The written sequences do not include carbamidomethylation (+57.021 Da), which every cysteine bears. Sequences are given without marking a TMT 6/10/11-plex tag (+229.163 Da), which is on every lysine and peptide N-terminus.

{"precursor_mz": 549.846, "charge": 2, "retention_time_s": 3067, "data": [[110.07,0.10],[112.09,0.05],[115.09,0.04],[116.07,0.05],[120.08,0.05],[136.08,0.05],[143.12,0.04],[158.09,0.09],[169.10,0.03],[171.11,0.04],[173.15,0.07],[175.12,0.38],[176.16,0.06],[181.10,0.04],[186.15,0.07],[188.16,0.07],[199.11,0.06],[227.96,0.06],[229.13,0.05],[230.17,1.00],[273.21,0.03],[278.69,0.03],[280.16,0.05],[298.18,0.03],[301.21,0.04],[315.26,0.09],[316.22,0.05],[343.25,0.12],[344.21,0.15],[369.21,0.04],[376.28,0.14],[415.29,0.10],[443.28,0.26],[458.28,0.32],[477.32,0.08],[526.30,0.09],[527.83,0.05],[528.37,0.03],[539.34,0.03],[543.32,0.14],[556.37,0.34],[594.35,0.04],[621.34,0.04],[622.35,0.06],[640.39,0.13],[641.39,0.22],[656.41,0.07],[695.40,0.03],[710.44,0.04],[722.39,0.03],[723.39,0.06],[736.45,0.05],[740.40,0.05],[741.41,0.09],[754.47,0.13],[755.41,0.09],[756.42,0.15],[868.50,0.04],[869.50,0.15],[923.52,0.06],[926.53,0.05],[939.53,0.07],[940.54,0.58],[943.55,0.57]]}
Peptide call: NVLPTVAR 99%
Modifications: only the fixed ones
Elemental formula: C46[13C]4H88N13[15N]O13
Calculated monoisotopic mass: 1097.6760 Da
Intensity explained: 43%
Cleavages seen: 5 of 7
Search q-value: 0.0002
Species: Drosophila melanogaster
Assignments: immonium R-NH3 at 112.09 | y1-NH3+ at 158.09 | y1+ at 175.12 | y2-NH3+ at 229.13 | intact tag at 230.17 | internal PTV-H2O at 280.16 | internal PTV at 298.18 | a1+ at 316.22 | b1+ at 344.21 | internal PTVA at 369.21 | a2+ at 415.29 | b2+ at 443.28 | y5-NH3+ at 526.30 | a3+ at 528.37 | b3-NH3+ at 539.34 | y5+ at 543.32 | b3+ at 556.37 | y6+ at 656.41 | b5-H2O+ at 736.45 | b5+ at 754.47

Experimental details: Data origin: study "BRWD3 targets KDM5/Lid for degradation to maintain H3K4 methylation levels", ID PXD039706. Species sampled: Drosophila melanogaster. Sample details: material: embryos; time: 18-24 h after egg laying; extract: anti-HA immunoprecipitation; mixed conditions: BRWD3-HA IP and Oregon-R control IP, 3 replicates each. Enzyme: trypsin. MS/MS on Orbitrap Fusion, fragmentation by HCD.